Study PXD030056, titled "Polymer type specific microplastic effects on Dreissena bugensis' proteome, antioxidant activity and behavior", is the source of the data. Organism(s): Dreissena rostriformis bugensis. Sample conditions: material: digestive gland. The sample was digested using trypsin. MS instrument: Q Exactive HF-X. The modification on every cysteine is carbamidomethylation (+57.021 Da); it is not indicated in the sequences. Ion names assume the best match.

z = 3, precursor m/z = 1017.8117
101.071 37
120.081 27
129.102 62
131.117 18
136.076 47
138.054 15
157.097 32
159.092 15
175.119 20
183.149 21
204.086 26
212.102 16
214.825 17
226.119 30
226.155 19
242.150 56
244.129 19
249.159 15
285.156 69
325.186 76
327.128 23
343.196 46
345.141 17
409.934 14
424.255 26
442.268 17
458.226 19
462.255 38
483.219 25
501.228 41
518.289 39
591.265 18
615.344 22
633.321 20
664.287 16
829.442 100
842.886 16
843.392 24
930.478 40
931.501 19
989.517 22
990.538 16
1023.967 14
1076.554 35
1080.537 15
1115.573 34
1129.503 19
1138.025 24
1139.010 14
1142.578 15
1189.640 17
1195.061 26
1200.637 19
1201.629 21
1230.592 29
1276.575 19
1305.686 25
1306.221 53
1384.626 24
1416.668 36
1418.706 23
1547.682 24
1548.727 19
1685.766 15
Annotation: 101.071 -> immonium Q, 129.102 -> a1, 136.076 -> immonium Y, 157.097 -> b1, 159.092 -> immonium W, 175.119 -> y1, 285.156 -> b2, 327.128 -> internal-QTD-H2O, 345.141 -> internal-QTD, 483.219 -> b4-H2O, 501.228 -> b4, 518.289 -> y4, 633.321 -> y5, 664.287 -> b5, 829.442 -> y7, 842.886 -> y14++, 843.392 -> y14++ M+1, 930.478 -> y8, 1023.967 -> y17++, 1115.573 -> y10, 1129.503 -> y19-NH3++, 1138.025 -> y19++, 1230.592 -> y11, 1416.668 -> y12
Peptide: [Carbamyl]-LQTDYIDLYQAHMWDNATPVDETLR (prob. 0.85)
Modifications: carbamylation on the N-terminus | Mass error: +1.7 ppm | Explained intensity: 45% | Protein: NADP-dependent oxidoreductase domain-containing protein (DPMN_070776, A0A9D4BVX2) | Measured neutral mass: 3050.413 Da | Residues whose order the peaks leave open: T3-D4, D7-L8, Y9-A11, H12-M13, N16-A17, P19-V20, E22-L24